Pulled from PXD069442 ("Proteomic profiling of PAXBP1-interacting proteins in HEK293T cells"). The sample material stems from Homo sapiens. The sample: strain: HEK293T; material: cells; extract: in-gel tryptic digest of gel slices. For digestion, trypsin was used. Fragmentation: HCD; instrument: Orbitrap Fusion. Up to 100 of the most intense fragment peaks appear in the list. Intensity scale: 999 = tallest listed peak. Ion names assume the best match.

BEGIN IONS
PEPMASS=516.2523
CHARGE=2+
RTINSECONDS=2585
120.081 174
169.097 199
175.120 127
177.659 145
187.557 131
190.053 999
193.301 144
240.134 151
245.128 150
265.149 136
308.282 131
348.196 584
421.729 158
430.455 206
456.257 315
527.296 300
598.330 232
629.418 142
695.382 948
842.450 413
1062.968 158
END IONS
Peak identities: y1 +R = 175.120, y4 +PSP = 456.257, y5 +A = 527.296, y6 +A = 598.330, y7 +P = 695.382, y7^2+ = 348.196, y8 +F = 842.450, y8^2+ = 421.729, b1 +(ac)-M(ox) = 190.053, int PA = 169.097, int PAA = 240.134, int FP = 245.128, imm(F) = 120.081
Top hit: (ac)-M(ox)FPAAPSPR
Confidence in the match: near certain
Modified residues: acetylation on the N-terminus and oxidation on M1
Monoisotopic mass: 1030.4906 Da
Explained intensity: 80%
Bond coverage: 6 of 8
Protein match: Nuclear pore complex protein Nup133 (NUP133, Q8WUM0)
Position in protein: 1-9
Protein's organism: Homo sapiens
Observed mass: 1030.490 Da